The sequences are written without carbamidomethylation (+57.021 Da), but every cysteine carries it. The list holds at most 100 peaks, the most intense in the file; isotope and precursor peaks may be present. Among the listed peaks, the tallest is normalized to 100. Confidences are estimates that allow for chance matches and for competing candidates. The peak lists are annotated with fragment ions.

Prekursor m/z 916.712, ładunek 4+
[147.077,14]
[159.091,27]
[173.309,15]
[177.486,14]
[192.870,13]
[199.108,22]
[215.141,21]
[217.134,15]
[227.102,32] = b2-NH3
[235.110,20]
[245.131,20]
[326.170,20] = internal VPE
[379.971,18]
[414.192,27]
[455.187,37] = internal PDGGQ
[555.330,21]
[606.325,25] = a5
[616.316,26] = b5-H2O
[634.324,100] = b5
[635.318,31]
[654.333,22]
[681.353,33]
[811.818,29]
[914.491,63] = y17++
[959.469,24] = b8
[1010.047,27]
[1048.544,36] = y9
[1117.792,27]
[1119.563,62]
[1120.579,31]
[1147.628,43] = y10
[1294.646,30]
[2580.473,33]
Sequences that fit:
- KDQYVPEVSALDFTQDPDGGQLLVDSETKDLLK, weak
Neutral mass: 3662.819 Da

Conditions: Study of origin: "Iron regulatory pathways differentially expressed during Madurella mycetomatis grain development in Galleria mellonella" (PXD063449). The origin of the sample is Madurella mycetomatis. Conditions of this sample: strain: MM55; material: mycelia; treatment: iron limitation; time: 7 days; medium: iron-deplete yeast nitrogen base with glucose and glutamine, pH 6.5; extract: SDS lysate, FASP tryptic digest. Protein digestion was performed with trypsin. Fragmentation: HCD; instrument: Q Exactive.